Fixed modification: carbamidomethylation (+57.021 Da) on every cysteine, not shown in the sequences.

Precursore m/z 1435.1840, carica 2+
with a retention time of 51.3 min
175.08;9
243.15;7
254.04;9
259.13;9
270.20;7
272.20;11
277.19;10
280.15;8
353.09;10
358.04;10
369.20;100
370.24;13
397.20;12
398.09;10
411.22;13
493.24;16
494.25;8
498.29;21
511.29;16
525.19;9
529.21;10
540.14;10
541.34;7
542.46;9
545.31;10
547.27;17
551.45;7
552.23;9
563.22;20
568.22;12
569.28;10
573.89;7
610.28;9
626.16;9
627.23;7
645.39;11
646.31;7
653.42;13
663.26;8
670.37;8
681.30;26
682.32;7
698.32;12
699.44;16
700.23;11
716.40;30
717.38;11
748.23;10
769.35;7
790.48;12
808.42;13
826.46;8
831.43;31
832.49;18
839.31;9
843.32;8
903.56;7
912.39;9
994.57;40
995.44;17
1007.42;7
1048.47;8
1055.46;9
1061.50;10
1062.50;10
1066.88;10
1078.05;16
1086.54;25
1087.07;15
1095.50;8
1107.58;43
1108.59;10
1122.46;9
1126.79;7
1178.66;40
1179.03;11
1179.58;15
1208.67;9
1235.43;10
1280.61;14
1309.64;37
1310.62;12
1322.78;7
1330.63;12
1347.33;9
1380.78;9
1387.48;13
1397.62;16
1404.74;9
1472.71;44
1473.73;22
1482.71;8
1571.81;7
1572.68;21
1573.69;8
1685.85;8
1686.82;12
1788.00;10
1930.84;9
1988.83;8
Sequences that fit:
1. GVIENGGAPSSNTNVYMALYDAFEPPR (99%)
Modifications: none; Formula: C126H189N33O42S; Theoretical neutral mass: 2868.3389 Da; Error: +5.1 ppm; Intensity explained: 51%; Bond coverage: 17 of 26; Source protein: Uncharacterized protein (Nmar_1495, A9A4T7); Position in protein: 152-178; Stretches of unproven order: G1-I3, E4-N5, G6-A8, P9-T13
Annotated peaks: 175.08 = y1, 272.20 = y2, 369.20 = y3, 498.29 = y4, 645.39 = y5, 716.40 = y6, 831.43 = y7, 994.57 = y8, 1107.58 = y9, 1178.66 = y10, 1309.64 = y11, 1472.71 = y12, 1571.81 = y13, 1685.85 = y14, 843.32 = y14^2, 1086.54 = y19^2, 1179.03 = y22^2, 270.20 = b3, 698.32 = b8, 1397.62 = b15, 552.23 = b6-18, 610.28 = b7-17, 681.30 = b8-17, 1280.61 = b14-18, 670.37 = a8, 1055.46 = a12, 370.24 = y3 isotope, 682.32 = b8-17 isotope, 717.38 = y6 isotope, 832.49 = y7 isotope, 995.44 = y8 isotope, 1108.59 = y9 isotope, 1310.62 = y11 isotope, 1473.73 = y12 isotope

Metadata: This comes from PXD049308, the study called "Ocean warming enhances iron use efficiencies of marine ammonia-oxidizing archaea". Material from Nitrosopumilus maritimus SCM1 was analysed. Conditions of this sample: strain: SCM1; material: whole cells; medium: trace metal clean medium with 1 mM ammonia. Protease: trypsin. The data come from Orbitrap Fusion. Fragment masses are of low resolution, good to about 0.5 m/z.